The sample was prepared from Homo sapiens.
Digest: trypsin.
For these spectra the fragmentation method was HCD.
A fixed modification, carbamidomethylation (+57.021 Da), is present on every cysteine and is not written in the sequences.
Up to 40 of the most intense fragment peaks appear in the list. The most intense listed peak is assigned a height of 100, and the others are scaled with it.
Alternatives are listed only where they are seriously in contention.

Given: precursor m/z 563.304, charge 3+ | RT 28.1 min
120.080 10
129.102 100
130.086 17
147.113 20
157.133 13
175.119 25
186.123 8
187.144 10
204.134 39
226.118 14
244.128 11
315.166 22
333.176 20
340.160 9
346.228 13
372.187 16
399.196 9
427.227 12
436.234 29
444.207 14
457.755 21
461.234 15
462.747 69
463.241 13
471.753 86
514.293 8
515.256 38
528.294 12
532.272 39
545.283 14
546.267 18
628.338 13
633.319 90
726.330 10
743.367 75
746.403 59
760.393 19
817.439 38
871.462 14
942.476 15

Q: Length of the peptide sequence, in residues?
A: Residues: 15.

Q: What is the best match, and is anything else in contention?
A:
#1 KRDDLDKAITAQEGK, probability 99%

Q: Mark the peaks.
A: 129.102: y1-18, 633.319: y6, 471.753: b8(2+), 743.367: b6, 462.747: b8-18(2+), 746.403: y7, 532.272: y5, 204.134: y2, 817.439: y8, 515.256: b4, 436.234: b7(2+), 315.166: y3-18, 147.113: y1, 333.176: y3, 130.086: y1-17, 372.187: b6(2+), 461.234: y4, 444.207: y4-17, 871.462: b7, 463.241: b8-17(2+), 628.338: b5, 528.294: b9(2+), 427.227: b7-18(2+), 244.128: int(DK), 186.123: y2-18

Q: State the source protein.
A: Spectrin alpha chain, erythrocytic 1 (SPTA1, P02549), residues 1435 to 1449.

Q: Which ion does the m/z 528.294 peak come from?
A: m/z 528.294 is due to b9(2+), that is, the first 9 residues (KRDDLDKAI), charge 2+.

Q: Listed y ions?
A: y1, y2, y3, y4, y5, y6, y7 and y8.

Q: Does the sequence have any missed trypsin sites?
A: No cut occurred after K1, R2 and K7, so the count is 3.